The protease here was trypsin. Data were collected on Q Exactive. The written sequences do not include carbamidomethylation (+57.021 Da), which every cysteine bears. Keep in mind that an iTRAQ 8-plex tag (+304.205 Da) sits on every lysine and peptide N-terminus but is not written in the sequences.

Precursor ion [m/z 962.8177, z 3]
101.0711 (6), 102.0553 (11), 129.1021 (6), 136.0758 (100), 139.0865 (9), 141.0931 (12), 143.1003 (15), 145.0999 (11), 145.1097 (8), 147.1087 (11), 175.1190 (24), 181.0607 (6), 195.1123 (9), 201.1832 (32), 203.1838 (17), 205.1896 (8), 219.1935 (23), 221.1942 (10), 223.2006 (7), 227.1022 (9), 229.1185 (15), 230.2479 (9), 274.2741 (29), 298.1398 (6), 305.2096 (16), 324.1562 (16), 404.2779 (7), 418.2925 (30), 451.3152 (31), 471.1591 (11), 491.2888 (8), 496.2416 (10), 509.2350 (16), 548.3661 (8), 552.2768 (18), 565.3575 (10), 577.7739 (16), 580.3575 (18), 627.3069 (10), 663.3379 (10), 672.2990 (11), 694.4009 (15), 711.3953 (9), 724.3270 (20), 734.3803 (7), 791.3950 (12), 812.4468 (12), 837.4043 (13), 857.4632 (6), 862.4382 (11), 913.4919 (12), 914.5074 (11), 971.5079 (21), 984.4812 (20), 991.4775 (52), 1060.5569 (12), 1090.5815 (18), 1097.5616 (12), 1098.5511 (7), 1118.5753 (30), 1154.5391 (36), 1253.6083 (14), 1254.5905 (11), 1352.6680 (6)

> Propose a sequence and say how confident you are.
LFEYGGFPPEANYLFLGDYVDR - confident

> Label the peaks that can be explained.
136.08 is Y immonium | 1118.58 is b7 | 418.29 is b1 | 175.12 is y1 | 971.51 is b6 | 984.48 is y8 | 724.33 is y6 | 552.28 is y4 | 1090.58 is a7 | 305.21 is tag ion | 509.24 is internal PPEAN | 324.16 is internal PPE | 694.40 is b3 | 837.40 is y7 | 1097.56 is y9 | 102.06 is E immonium | 672.30 is internal PPEANY | 914.51 is b5 | 565.36 is b2 | 195.11 is y3(2+) | 298.14 is internal PEA | 857.46 is b4

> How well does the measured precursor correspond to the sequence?
The expected m/z is 962.8146, making the error +3.2 ppm.

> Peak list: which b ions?
b1, b2, b3, b4, b5, b6 and b7.